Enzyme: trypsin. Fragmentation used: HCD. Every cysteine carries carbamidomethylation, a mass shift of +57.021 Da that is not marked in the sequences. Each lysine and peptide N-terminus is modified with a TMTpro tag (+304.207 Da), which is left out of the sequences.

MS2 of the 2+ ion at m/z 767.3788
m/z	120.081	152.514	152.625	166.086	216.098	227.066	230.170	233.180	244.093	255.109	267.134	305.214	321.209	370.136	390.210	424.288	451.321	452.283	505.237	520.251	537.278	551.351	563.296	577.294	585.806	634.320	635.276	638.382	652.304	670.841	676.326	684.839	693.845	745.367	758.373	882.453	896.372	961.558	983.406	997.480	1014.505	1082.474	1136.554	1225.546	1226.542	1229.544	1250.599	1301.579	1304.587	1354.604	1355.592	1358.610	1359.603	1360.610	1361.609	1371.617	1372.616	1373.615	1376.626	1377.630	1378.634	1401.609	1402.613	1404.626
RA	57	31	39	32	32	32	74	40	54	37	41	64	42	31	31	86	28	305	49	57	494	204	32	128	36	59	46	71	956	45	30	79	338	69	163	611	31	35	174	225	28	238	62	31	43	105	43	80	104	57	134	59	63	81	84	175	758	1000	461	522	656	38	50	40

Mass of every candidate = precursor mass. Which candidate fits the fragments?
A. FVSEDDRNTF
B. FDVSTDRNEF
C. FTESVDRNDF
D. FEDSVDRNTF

A (FVSEDDRNTF). The counts of b and y ions that match are 15 for A, 5 for B, 4 for C and 11 for D.

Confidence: 0.99
Marked peaks: y5 652.30; b5 882.45; y4 537.28; b1 452.28; y9 1082.47; b6 997.48; b2 551.35; y8 983.41; p-H2O++ 758.37; b7++ 577.29; a1 424.29; b9++ 684.84; b3 638.38; tag ion 305.21; b7-NH3 1136.55; b8++ 634.32; y4-NH3 520.25; imm. F 120.08; y5-NH3 635.28; b8-NH3 1250.60; y2 267.13; NT internal 216.10; y1 166.09; y7 896.37; b9-NH3++ 676.33